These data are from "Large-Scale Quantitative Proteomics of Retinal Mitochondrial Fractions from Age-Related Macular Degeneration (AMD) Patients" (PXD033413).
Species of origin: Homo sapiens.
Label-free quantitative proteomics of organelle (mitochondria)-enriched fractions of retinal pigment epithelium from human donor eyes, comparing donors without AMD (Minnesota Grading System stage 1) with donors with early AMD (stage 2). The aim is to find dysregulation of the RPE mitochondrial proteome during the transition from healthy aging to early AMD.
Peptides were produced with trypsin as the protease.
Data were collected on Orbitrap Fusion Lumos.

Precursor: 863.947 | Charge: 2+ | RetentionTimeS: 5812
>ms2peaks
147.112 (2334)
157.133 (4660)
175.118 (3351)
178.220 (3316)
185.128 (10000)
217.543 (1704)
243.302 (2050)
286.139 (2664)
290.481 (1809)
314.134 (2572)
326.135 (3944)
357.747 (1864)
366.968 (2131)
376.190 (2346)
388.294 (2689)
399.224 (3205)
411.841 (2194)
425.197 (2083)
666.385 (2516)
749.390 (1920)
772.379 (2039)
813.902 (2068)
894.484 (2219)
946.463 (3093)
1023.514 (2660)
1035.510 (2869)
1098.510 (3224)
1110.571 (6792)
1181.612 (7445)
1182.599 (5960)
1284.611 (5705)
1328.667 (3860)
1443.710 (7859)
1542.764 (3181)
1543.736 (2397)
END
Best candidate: IAVDFASEDIYDKIK, near certain, 99%
Modifications: none
Elemental formula: C79H123N17O26
Calculated monoisotopic mass: 1725.8825 Da
Intensity explained: 49%
Bond coverage: 9 of 14
Protein match: Very-long-chain 3-oxoacyl-CoA reductase (HSD17B12, Q53GQ0)
Protein's organism: Homo sapiens
Precursor neutral mass: 1725.879 Da
Order not shown by the fragments: I1-A2, S7-E8, D9-I10, Y11-D12, K13-I14
What each peak is: 147.112 y1, 388.294 y3, 666.385 y5, 894.484 y7, 1110.571 y9, 1181.612 y10, 1328.667 y11, 1443.710 y12, 1542.764 y13, 185.128 b2, 399.224 b4, 157.133 a2, 286.139 internal AVD